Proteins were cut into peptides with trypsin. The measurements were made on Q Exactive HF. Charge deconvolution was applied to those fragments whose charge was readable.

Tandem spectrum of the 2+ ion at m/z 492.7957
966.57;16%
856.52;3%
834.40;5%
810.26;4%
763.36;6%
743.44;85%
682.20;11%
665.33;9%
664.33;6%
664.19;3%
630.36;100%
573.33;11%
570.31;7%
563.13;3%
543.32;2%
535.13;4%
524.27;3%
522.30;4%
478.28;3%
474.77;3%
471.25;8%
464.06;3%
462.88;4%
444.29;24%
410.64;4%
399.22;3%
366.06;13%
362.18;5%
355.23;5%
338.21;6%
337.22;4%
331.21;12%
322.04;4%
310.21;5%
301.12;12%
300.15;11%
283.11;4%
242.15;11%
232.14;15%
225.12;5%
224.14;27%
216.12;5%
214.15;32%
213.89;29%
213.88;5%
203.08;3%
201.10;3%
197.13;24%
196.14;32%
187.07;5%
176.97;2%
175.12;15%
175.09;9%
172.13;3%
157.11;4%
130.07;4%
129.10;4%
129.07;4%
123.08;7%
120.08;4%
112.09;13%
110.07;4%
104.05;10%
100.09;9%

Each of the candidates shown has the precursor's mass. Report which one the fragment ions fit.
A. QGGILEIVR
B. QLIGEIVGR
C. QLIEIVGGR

Candidate B. Match counts for b and y ions: 2 for A, 10 for B and 7 for C.

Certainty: very strong
Peak annotations:
175.12 y1 +R
232.14 y2 +G
331.21 y3 +V
444.29 y4 +I
573.33 y5 +E
630.36 y6 +G
743.44 y7 +I
856.52 y8 +L
242.15 b2 +QL
355.23 b3 +I
157.11 y1-H2O
224.14 b2-H2O
225.12 b2-NH3
337.22 b3-H2O
338.21 b3-NH3
524.27 b5-NH3
214.15 a2
187.07 internal GE
300.15 internal IGE
399.22 internal GEIV
112.09 imm R-NH3